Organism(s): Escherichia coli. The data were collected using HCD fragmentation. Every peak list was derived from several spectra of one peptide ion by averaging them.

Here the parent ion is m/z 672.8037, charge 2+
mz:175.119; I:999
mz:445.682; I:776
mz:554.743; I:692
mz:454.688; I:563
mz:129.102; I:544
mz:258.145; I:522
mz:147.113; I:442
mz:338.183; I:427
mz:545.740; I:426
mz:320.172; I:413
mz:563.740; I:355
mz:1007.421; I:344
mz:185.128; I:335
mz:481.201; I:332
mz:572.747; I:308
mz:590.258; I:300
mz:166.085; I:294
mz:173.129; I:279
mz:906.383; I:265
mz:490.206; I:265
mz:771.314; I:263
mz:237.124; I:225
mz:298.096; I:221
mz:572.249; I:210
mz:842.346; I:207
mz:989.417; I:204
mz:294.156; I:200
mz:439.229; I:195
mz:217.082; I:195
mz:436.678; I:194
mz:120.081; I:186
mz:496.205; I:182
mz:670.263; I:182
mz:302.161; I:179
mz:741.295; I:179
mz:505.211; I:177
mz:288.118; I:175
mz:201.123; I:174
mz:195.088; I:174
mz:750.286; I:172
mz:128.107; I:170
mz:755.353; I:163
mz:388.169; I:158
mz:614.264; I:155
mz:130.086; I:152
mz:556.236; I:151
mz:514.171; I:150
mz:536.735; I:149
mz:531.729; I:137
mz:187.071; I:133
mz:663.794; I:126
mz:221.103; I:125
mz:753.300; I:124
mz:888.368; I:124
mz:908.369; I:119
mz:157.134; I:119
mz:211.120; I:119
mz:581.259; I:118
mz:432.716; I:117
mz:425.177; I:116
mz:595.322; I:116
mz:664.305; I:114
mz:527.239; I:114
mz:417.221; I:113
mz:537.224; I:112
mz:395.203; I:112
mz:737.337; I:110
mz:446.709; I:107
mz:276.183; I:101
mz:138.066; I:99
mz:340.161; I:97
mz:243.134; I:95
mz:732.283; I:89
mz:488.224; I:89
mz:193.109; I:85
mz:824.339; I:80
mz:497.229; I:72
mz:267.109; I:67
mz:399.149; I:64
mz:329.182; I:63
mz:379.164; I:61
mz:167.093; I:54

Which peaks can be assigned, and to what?
166.085 [y1] | 237.124 [y2] | 590.258 [y5] | 750.286 [y6] | 425.177 [y7(2+)] | 906.383 [y8] | 1007.421 [y9] | 572.747 [y10(2+)] | 201.123 [b2] | 338.183 [b3] | 439.229 [b4] | 595.322 [b6] | 755.353 [b7] | 446.709 [b8(2+)] | 497.229 [b9(2+)] | 554.743 [b10(2+)] | 572.249 [y5-H2O] | 732.283 [y6-H2O] | 888.368 [y8-H2O] | 989.417 [y9-H2O] | 563.740 [y10-H2O(2+)] | 614.264 [y11-H2O(2+)] | 320.172 [b3-H2O] | 737.337 [b7-H2O] | 488.224 [b9-H2O(2+)] | 545.740 [b10-H2O(2+)] | 581.259 [b11-H2O(2+)] | 173.129 [a2] | 663.794 [precursor-H2O(2+)] | 258.145 [TGV internal] | 288.118 [TDA internal] | 340.161 [THT internal] | 395.203 [HTGV internal] | 399.149 [C[Carbamidomethyl]HT internal] | 514.171 [C[Carbamidomethyl]HTD internal] | 120.081 [Imm-F] | 664.305 [precursor-H2O(2+)+i]

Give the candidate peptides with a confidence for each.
{"VTHTGVC[Carbamidomethyl]HTDAF": "99%"}